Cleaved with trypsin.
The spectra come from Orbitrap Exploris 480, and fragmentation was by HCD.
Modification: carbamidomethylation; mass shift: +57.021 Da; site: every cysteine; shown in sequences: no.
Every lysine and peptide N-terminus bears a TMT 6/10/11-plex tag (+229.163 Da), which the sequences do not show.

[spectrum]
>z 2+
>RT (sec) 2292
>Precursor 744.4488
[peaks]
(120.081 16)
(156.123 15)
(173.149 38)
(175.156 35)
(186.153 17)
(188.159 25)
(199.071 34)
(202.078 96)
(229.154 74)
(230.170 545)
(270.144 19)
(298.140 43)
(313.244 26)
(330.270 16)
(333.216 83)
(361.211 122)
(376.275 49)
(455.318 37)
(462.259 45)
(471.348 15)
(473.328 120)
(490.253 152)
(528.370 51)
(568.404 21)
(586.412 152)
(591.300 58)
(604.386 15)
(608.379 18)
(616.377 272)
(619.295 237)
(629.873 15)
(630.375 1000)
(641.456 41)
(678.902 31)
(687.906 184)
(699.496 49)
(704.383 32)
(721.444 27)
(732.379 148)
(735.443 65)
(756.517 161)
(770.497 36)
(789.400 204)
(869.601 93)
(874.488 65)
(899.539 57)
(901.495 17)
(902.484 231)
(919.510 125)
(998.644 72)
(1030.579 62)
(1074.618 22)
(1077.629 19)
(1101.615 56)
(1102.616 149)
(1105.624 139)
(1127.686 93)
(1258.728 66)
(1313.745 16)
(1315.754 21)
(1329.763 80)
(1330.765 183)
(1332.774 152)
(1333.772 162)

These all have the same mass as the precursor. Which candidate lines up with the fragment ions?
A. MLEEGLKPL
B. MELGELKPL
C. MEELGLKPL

Candidate C.

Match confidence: firm
Fragment matches: 630.375 is b7^2+, 230.170 is intact tag, 619.295 is b3, 902.484 is b6, 789.400 is b5, 756.517 is y5, 490.253 is b2, 586.412 is y3, 732.379 is b4, 361.211 is b1, 1127.686 is y8, 869.601 is y6, 333.216 is a1, 229.154 is y2, 998.644 is y7, 735.443 is p-H2O^2+, 874.488 is a6, 591.300 is a3, 528.370 is int. GLK, 699.496 is y4, 462.259 is a2, 641.456 is int. LGLK, 455.318 is int. KP, 704.383 is a4, 678.902 is b8^2+, 568.404 is y3-H2O, 471.348 is int. LK